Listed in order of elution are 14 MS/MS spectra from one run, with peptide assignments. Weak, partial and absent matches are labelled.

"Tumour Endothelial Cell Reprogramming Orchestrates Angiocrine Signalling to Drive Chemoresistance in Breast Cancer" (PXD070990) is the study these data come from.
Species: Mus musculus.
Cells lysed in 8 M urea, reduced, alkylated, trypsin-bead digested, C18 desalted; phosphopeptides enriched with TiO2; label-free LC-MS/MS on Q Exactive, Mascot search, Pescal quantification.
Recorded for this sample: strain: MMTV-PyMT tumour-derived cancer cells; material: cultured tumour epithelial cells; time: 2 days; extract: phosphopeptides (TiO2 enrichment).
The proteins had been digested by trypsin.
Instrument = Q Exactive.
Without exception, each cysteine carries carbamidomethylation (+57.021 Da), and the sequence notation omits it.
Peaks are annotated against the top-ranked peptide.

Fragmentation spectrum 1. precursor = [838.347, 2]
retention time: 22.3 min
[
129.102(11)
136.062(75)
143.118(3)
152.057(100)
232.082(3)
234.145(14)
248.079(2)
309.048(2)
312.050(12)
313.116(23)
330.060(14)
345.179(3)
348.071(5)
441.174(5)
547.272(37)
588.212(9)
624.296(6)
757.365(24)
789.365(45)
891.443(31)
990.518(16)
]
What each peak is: y2 +SK (234.145) | y5 +PSE (547.272) | y8 +SEK (891.443) | y9 +V (990.518) | y1-18 (129.102) | y3-18 (345.179) | y11-18^2+ (624.296) | b3-98 (313.116) | b4-98 (441.174) | b5-98 (588.212) | p-98^2+ (789.365)
Candidates: {"S[+79.9663]NEQM[+15.9949]VSEKPSESK": "90%"}
Mods: phosphorylation on S1 and oxidation on M5
Calculated monoisotopic mass: 1674.6808 Da
Share of listed intensity explained: 46%
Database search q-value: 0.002
Residues whose order the peaks leave open: S1-M5, S7-K9, P10-E12, S13-K14

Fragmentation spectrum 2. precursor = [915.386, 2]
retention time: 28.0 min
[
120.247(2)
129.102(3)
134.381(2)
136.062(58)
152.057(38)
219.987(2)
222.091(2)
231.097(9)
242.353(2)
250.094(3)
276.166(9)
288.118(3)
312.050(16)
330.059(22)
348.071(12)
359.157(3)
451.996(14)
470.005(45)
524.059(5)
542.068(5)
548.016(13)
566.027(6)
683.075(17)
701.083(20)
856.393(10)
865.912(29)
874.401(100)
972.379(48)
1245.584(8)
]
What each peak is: y2 +TR (276.166) | y9 (972.379) | b2 +TE (231.097) | b3 +G (288.118) | b4 +A (359.157) | y9-98 (874.401) | y13-98 (1245.584)
Candidates: {"TEGAQGSQVPGSSSNS[+79.9663]TR": "30%", "TEGAQGSQVPGSSS[+79.9663]NSTR": "20%", "TEGAQGSQVPGSS[+79.9663]SNSTR": "20%", "TEGAQGSQVPGS[+79.9663]SSNSTR": "15%"}
The site of the modification is ambiguous.

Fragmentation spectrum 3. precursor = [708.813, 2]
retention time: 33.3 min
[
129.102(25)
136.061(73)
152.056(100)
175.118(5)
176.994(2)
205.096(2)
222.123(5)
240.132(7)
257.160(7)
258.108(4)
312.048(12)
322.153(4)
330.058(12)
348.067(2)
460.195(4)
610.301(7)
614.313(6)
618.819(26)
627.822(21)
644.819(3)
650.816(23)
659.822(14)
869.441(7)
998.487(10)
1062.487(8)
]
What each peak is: y1 +R (175.118) | y2 +M[+15.9949] (322.153) | b2 +KQ (257.160) | b5 +ELD (614.313) | y9-98 (1062.487) | b2-17 (240.132) | p-98^2+ (659.822)
Candidates: {"KQELDLNS[+79.9663]SM[+15.9949]R": "50%", "KQELDLNSS[+79.9663]M[+15.9949]R": "40%"}
The site of the modification is ambiguous.

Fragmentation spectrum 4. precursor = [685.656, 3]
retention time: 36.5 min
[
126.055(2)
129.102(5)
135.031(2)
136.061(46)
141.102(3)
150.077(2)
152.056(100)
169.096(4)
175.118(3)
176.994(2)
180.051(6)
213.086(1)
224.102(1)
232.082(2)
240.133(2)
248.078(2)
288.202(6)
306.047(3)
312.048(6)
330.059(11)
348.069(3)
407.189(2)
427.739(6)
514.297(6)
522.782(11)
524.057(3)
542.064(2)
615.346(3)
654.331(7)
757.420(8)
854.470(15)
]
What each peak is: y1 +R (175.118) | y2 +I (288.202) | y4 +PE (514.297) | y5 +T (615.346) | y7 +AA (757.420) | y8 +P (854.470) | y8^2+ (427.739) | y13^2+ (654.331)
Candidates: {"GNKS[+79.9663]PSPPPDGSPAATPEIR": "45%", "GNKSPS[+79.9663]PPPDGSPAATPEIR": "40%"}
The site of the modification is ambiguous.

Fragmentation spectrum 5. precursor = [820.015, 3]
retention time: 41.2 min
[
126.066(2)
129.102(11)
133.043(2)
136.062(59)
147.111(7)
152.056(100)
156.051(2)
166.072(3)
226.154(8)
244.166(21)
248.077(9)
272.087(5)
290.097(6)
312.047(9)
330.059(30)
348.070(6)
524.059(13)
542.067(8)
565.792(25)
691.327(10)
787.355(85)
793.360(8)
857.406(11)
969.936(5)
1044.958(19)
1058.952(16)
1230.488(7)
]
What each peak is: y1 +K (147.111) | y2 +P (244.166) | y5 +WTC (691.327) | y9^2+ (565.792) | b3 +SSD (290.097) | y1-18 (129.102) | y2-18 (226.154) | y14-98^2+ (857.406) | b3-18 (272.087) | b11-98 (1230.488) | b18-98^2+ (1058.952) | p-98^3+ (787.355) | imm(C(cam)) (133.043)
Candidates: {"SSDLEDNRS[+79.9663]EDSVRPWTCPK": "85%"}
Mods: phosphorylation on S9
Calculated monoisotopic mass: 2457.0268 Da
Share of listed intensity explained: 44%
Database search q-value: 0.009
Residues whose order the peaks leave open: S1-D3, L4-D11, S12-P15, W16-C18

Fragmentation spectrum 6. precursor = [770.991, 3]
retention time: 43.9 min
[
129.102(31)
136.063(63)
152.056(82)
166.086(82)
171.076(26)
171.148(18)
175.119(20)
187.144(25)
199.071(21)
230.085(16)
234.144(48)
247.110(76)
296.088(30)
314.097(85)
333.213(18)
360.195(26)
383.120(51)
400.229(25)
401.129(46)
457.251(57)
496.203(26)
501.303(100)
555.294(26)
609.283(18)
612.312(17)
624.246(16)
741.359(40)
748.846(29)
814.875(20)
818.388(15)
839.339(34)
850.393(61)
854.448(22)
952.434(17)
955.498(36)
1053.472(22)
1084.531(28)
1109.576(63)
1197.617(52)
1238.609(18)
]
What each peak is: y2 +SK (234.144) | y3 +V (333.213) | y5 +PA (501.303) | y10 (1109.576) | y10^2+ (555.294) | y11 +E (1238.609) | y14^2+ +DQM[+15.9949] (814.875) | y15^2+ +A (850.393) | y1-18 (129.102) | y13-17^2+ (748.846) | y15-64^2+ (818.388) | b2-98 (199.071) | b3-98 (314.097) | b4-98 (401.129) | internal-PTCHL (609.283)
Candidates: {"S[+79.9663]EDSLADQM[+15.9949]EPTCHLPAVSK": "98%"}
Mods: phosphorylation on S1 and oxidation on M9
Calculated monoisotopic mass: 2309.9545 Da
Share of listed intensity explained: 40%
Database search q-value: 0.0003
Residues whose order the peaks leave open: S1-L5, D7-M9, P11-L15, P16-A17, S19-K20

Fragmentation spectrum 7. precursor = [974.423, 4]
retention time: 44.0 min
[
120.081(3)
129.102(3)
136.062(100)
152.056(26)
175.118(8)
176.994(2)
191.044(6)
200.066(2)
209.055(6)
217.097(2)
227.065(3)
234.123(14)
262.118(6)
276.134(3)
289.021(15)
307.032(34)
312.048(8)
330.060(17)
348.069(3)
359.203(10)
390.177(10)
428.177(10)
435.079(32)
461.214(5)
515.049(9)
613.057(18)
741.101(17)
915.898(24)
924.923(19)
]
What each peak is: y1 +R (175.118) | y3 +PS (359.203) | b2 +NF (262.118) | b3 +Q (390.177) | b4 +A (461.214) | a2 (234.123) | imm(F) (120.081)
Candidates: {"NFQAATESISNSENIHNGSLEQTEEPETSSHS[+79.9663]PSR": "25%", "NFQAATESISNSENIHNGSLEQTEEPETSS[+79.9663]HSPSR": "5%", "NFQAATESISNSENIHNGSLEQTEEPETS[+79.9663]SHSPSR": "5%"}
The site of the modification is ambiguous.

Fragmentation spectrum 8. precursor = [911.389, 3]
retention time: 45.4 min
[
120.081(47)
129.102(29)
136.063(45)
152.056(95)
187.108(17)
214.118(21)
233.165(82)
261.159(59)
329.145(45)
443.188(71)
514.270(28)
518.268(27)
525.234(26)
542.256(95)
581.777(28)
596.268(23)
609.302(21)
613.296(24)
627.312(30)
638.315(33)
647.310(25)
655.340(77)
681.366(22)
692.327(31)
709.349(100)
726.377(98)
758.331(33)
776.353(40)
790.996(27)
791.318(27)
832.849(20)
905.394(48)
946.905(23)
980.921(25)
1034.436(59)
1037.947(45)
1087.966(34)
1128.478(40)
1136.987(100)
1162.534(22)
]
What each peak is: y5 (518.268) | y6 +E (647.310) | y7 +E (776.353) | y8 +E (905.394) | y9 +E (1034.436) | y10 +K (1162.534) | y14^2+ (832.849) | b2 +LF (261.159) | y17-98^2+ (980.921) | y18-98^2+ (1037.947) | y20-98^2+ (1136.987) | a2 (233.165) | imm(F) (120.081)
Candidates: {"LFTPTNS[+79.9663]QVEEEDKEEEENATGR": "98%"}
Mods: phosphorylation on S7
Calculated monoisotopic mass: 2731.1498 Da
Share of listed intensity explained: 34%
Residues whose order the peaks leave open: L1-F2, T3-V9, E10-D13, N19-R23

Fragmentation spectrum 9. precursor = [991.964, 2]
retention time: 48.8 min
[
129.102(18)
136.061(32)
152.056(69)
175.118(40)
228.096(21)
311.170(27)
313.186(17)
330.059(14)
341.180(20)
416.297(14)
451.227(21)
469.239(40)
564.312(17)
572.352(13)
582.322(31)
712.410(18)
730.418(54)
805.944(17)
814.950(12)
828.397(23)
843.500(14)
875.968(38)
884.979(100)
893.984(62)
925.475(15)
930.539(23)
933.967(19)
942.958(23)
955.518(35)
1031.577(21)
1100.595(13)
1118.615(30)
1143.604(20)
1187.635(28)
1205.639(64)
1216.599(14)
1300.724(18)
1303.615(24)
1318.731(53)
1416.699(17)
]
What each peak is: y1 +R (175.118) | y3 +LK (416.297) | y7 (828.397) | y11 (1216.599) | y12 +S (1303.615) | y13 +L (1416.699) | y5-98 (572.352) | y7-98 (730.418) | y8-98 (843.500) | y9-98 (930.539) | y10-98 (1031.577) | y11-98 (1118.615) | y12-98 (1205.639) | y13-98 (1318.731) | b3-98 (228.096) | b4-98 (341.180) | b5-98 (469.239) | b6-98 (582.322) | p-98^2+ (942.958)
Candidates: {"TGS[+79.9663]LQLSSTSIGTSS[+79.9663]LKR": "65%", "T[+79.9663]GSLQLSSTSIGTSS[+79.9663]LKR": "15%", "TGS[+79.9663]LQLSSTSIGTS[+79.9663]SLKR": "10%"}
The site of the modification is ambiguous.

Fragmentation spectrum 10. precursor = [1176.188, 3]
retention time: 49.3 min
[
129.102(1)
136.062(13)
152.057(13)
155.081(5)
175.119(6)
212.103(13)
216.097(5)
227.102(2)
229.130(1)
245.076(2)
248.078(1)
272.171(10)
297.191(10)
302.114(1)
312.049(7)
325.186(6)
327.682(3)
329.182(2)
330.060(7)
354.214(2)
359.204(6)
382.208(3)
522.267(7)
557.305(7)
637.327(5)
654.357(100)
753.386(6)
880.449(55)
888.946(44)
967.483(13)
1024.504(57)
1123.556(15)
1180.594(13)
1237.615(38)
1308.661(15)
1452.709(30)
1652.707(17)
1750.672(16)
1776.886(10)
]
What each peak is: y1 +R (175.119) | y2 +P (272.171) | y3 +S (359.204) | y5 +PT (557.305) | y6 +P (654.357) | y6^2+ (327.682) | y8 +PE (880.449) | y9 +S (967.483) | y10 +G (1024.504) | y12 +GV (1180.594) | y13 +G (1237.615) | y14 +A (1308.661) | y16 +GS (1452.709) | y20 (1776.886) | y20^2+ (888.946) | b2 +SQ (216.097) | b3 +L (329.182) | b15 (1750.672) | y6-17 (637.327) | b15-98 (1652.707) | internal-PG (155.081) | internal-NP (212.103) | internal-PE (227.102) | internal-DE (245.076) | internal-LNP (325.186) | internal-LNPG (382.208)
Candidates: {"SQLVHGCS[+79.9663]QDSDELNPGGLGSAGGVGSPEPPTSPR": "45%", "SQLVHGCSQDS[+79.9663]DELNPGGLGSAGGVGSPEPPTSPR": "40%"}
The site of the modification is ambiguous.

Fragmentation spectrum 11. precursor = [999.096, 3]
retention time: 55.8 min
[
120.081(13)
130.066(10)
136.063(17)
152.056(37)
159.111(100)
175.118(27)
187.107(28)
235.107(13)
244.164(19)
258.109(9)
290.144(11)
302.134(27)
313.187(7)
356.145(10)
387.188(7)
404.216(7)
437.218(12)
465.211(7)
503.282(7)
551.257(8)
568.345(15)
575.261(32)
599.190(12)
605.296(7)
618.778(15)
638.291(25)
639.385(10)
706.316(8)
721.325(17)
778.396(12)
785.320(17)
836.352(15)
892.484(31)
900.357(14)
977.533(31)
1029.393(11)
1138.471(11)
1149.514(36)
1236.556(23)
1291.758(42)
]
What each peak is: y3 +QEK (404.216) | y4 +V (503.282) | y7 +SST (778.396) | y10 +PNC (1149.514) | y10^2+ (575.261) | y11 +S (1236.556) | y11^2+ (618.778) | b3 +AIQ (313.187) | b5 +EY (605.296) | y2-17^2+ (130.066) | y3-17 (387.188) | internal-DVS (302.134)
Candidates: {"AIQEYIDLS[+79.9663]SDTEDVSPNCSSTVQEK": "40%", "AIQEYIDLSS[+79.9663]DTEDVSPNCSSTVQEK": "30%", "AIQEYIDLSSDT[+79.9663]EDVSPNCSSTVQEK": "15%", "AIQEY[+79.9663]IDLSSDTEDVSPNCSSTVQEK": "5%"}
The site of the modification is ambiguous.

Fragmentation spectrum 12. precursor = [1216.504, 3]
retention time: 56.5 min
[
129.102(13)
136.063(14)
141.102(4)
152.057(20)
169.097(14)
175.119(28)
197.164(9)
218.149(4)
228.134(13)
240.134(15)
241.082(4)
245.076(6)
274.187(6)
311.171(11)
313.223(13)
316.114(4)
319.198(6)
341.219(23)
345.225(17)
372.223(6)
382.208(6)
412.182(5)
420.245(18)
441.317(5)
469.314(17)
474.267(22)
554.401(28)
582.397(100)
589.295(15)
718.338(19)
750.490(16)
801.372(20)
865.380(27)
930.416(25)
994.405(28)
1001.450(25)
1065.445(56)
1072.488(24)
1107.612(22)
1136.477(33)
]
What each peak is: y1 +R (175.119) | y2 +V (274.187) | y3 +A (345.225) | y4 +E (474.267) | y5 +D (589.295) | y6 +E (718.338) | y7 +M[+15.9949] (865.380) | y8 +E (994.405) | y9 +A (1065.445) | y10 +A (1136.477) | b5 (469.314) | b6 +L (582.397) | b8 +PA (750.490) | b12 (1107.612) | y7-64 (801.372) | y8-64 (930.416) | y9-64 (1001.450) | y10-64 (1072.488) | b3-18^2+ (141.102) | a5 (441.317) | a6 (554.401) | internal-PA (169.097) | internal-LGG (228.134) | internal-DE (245.076) | internal-DEA (316.114) | internal-LGGL (341.219) | internal-PAGGE (412.182)
Candidates: {"KLGGLLPAGGENGPEAT[+79.9663]DVS[+79.9663]DEDEAAEM[+15.9949]EDEAVR": "90%"}
Mods: phosphorylation on T17, phosphorylation on S20 and oxidation on M28
Calculated monoisotopic mass: 3646.4907 Da
Share of listed intensity explained: 81%
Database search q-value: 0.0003
Residues whose order the peaks leave open: K1-L5, P7-A8, G9-N12, G13-E24

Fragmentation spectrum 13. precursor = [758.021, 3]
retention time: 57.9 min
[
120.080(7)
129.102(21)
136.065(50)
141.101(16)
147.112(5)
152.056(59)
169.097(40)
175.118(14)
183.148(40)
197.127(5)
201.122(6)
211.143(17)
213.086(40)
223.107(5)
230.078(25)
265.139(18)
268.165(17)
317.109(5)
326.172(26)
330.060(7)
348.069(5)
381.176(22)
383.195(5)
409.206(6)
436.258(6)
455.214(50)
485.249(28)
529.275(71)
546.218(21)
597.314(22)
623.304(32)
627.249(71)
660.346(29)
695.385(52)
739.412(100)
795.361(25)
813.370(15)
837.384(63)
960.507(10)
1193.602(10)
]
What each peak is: y1 +R (175.118) | y5 (627.249) | y7 +PI (837.384) | b2 +DN (230.078) | b3 +S (317.109) | b5 +QT (546.218) | b8 +PAV (813.370) | y5-98 (529.275) | y5-98^2+ (265.139) | y7-98 (739.412) | y11-98 (1193.602) | y11-98^2+ (597.314) | b8-18 (795.361) | internal-PA-28 (141.101) | internal-PA (169.097) | internal-PI-28 (183.148) | internal-VP (197.127) | internal-PI (211.143) | internal-PD (213.086) | internal-PAV (268.165) | internal-PDL (326.172) | internal-PAPD (381.176) | internal-PAVPA (436.258) | internal-PDLE (455.214) | internal-PAPDLE (623.304)
Candidates: {"DNSQTPAVPAPDLEPIPS[+79.9663]TSR": "50%", "DNSQTPAVPAPDLEPIPSTS[+79.9663]R": "30%", "DNSQTPAVPAPDLEPIPST[+79.9663]SR": "10%"}
The site of the modification is ambiguous.

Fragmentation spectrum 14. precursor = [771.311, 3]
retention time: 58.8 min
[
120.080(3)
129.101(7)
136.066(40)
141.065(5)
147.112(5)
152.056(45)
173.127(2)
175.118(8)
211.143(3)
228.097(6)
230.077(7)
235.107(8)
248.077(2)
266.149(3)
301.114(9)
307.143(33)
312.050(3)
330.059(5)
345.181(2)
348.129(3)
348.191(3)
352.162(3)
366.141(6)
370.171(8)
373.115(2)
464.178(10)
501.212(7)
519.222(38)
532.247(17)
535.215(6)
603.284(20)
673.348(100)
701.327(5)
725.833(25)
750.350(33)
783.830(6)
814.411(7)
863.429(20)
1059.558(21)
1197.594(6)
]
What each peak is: y1 +K (147.112) | y2 +C (307.143) | y4 +PD (519.222) | b3 +GGD (230.077) | b5 +YA (464.178) | y1-18 (129.101) | y4-18 (501.212) | y6-98 (701.327) | y7-98 (814.411) | y14-98^2+ (783.830) | internal-YAL (348.191) | internal-PGSQ (370.171) | internal-PDC (373.115)
Candidates: {"GGDYALAPGSQTS[+79.9663]DLS[+79.9663]LPDCK": "35%", "GGDYALAPGS[+79.9663]QTSDLS[+79.9663]LPDCK": "30%", "GGDYALAPGSQT[+79.9663]SDLS[+79.9663]LPDCK": "25%"}
The site of the modification is ambiguous.